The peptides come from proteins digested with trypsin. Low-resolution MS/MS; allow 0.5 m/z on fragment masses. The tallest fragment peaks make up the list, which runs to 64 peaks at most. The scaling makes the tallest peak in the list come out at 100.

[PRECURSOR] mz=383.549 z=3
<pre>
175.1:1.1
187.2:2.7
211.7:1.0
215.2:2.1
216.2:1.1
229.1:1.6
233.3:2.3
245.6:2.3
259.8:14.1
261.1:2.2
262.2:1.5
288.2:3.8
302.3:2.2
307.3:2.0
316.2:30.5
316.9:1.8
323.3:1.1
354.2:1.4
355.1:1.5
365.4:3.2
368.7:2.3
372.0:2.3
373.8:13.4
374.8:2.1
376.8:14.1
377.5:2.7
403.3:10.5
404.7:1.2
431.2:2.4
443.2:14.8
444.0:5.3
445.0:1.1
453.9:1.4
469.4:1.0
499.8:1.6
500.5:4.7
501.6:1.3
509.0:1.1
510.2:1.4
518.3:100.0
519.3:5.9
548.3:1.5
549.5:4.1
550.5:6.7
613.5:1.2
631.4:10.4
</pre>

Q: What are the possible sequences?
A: FLEKIDEVR
P(correct): 0.98

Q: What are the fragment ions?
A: 403.3 -> y3 +EVR, 261.1 -> b2 +FL, 373.8 -> b6²⁺, 233.3 -> a2, 259.8 -> y4²⁺ or b4²⁺, 316.2 -> y5²⁺ or b5²⁺, 518.3 -> y4 or b4, 631.4 -> y5 or b5

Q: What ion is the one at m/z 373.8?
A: For m/z 373.8, the assignment is b6²⁺: the first 6 residues (FLEKID), charge 2+.